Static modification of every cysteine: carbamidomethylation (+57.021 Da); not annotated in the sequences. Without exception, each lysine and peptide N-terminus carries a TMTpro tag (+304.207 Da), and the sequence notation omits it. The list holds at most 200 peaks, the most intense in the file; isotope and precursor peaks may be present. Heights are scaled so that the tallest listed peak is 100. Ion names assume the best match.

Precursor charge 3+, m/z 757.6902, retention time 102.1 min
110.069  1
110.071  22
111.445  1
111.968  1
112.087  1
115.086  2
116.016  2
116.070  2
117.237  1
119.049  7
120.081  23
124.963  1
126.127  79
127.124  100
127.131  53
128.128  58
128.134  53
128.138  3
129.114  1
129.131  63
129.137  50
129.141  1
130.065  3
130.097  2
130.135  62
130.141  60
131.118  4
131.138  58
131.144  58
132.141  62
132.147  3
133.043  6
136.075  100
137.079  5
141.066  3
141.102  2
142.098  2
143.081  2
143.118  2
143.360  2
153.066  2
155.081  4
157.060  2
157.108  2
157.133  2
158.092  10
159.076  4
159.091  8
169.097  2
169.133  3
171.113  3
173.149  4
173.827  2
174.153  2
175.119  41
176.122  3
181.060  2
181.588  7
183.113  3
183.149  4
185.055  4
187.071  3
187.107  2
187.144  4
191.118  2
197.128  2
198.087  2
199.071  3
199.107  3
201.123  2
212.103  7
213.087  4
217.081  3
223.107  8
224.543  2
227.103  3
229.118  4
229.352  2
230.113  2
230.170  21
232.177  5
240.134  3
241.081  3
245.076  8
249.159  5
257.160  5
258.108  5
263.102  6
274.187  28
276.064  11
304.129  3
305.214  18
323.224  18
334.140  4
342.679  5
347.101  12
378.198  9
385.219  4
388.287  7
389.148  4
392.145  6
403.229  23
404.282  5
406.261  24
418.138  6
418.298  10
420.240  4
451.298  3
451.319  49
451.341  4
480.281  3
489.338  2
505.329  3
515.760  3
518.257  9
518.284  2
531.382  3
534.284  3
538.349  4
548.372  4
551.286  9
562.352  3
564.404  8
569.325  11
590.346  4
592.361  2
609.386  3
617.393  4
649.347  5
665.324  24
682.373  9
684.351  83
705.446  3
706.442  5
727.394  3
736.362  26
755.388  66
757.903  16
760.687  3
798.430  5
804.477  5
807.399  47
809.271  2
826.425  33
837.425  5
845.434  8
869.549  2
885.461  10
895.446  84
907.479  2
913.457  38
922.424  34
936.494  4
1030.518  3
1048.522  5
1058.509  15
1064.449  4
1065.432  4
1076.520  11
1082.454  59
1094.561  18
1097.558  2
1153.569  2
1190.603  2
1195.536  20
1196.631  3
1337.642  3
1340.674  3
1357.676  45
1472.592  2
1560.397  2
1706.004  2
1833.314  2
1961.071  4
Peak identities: 175.119: y1 | 274.187: y2 | 403.229: y3 | 518.257: y4 | 665.324: y5 | 736.362: y6 | 807.399: y7 | 922.424: y8 | 1082.454: y9 | 1195.536: y10 | 406.261: b1 | 569.325: b2 | 684.351: b3 | 755.388: b4 | 826.425: b5 | 913.457: b6 | 1076.520: b7 | 157.108: y1-H2O | 158.092: y1-NH3 | 257.160: y2-NH3 | 385.219: y3-H2O | 1064.449: y9-H2O | 1065.432: y9-NH3 | 895.446: b6-H2O | 1058.509: b7-H2O | 727.394: a4 | 798.430: a5 | 885.461: a6 | 1048.522: a7 | 115.086: internal AA-CO | 141.066: internal AS-H2O | 143.081: internal AA | 159.076: internal AS | 187.071: internal DA | 201.123: internal EV-CO | 212.103: internal AAS-H2O | 217.081: internal DE-CO | 229.118: internal EV | 230.113: internal AAS | 245.076: internal DE | 258.108: internal DAA | 263.102: internal FD | 276.064: internal CD | 334.140: internal AFD | 347.101: internal CDA | 389.148: internal LCD | 392.145: internal FDE | 418.138: internal CDAA | 112.087: imm R-NH3 | 120.081: imm F | 129.114: imm R | 133.043: imm C(cam) | 136.075: imm Y | 305.214: intact tag | 126.127: tag reporter | 127.124: tag reporter | 127.131: tag reporter | 128.128: tag reporter | 128.134: tag reporter | 128.138: tag reporter | 129.131: tag reporter | 129.137: tag reporter | 129.141: tag reporter | 130.135: tag reporter | 130.141: tag reporter | 131.138: tag reporter | 131.144: tag reporter | 132.141: tag reporter | 132.147: tag reporter | 137.079: imm Y 13C | 176.122: y1 13C
Rank 1: TYDAASYLCDAAFDEVR
Confidence in the match: 0.99
PTMs: only the fixed ones
Calculated mass: 2270.0486 Da
Matched intensity: 77%
Bonds covered: 16 of 16
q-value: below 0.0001
Species: Mus musculus

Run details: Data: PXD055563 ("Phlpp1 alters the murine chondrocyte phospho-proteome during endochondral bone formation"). This sample is of Mus musculus origin. Sample details: material: chondrocytes; extract: total protein (unenriched); fraction: 06. The digest was prepared with trypsin. Run on Orbitrap Fusion Lumos.